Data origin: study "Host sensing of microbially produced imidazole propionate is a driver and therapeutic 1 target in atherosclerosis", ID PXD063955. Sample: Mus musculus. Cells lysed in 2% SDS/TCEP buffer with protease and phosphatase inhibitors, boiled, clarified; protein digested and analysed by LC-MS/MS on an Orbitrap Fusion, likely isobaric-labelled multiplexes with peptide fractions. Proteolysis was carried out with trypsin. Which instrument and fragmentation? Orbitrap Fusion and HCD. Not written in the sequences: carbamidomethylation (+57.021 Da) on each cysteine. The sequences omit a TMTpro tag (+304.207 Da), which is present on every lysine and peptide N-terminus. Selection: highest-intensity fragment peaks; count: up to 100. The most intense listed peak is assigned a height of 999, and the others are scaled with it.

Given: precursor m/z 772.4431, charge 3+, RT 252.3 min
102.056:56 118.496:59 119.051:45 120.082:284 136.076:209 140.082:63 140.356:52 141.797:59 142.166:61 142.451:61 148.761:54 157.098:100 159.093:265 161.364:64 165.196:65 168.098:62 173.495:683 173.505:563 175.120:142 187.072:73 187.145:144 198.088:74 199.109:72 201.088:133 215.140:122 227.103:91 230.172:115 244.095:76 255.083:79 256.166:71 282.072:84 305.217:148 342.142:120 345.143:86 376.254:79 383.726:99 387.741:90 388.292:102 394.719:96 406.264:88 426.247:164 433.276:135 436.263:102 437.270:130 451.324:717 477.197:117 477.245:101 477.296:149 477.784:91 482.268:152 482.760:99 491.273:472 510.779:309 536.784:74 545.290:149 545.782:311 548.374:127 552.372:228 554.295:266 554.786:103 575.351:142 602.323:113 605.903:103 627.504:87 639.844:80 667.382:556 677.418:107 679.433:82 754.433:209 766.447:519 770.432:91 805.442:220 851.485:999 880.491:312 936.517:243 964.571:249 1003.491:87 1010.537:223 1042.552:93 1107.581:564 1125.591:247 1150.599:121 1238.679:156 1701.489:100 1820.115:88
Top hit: TFNVNTGSLLLPSDTK
Conf.: confident, 99%
Calculated monoisotopic mass: 2314.3030 Da
Precursor error: +1.9 ppm
Backbone bonds with an ion: 11 of 15
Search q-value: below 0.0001
Measured neutral mass: 2314.307 Da
Order not fixed by the main ion series: F2-N3, T6-S8, S13-D14
Peak labels:
imm. F 120.08
cleaved tag 305.22
b1 406.26
y5++ 426.25
y1 451.32
y2 552.37
b3 667.38
y4 754.43
b4 766.45
y5 851.49
b5 880.49
y6 964.57
b8-H2O 1107.58
b8 1125.59
b9 1238.68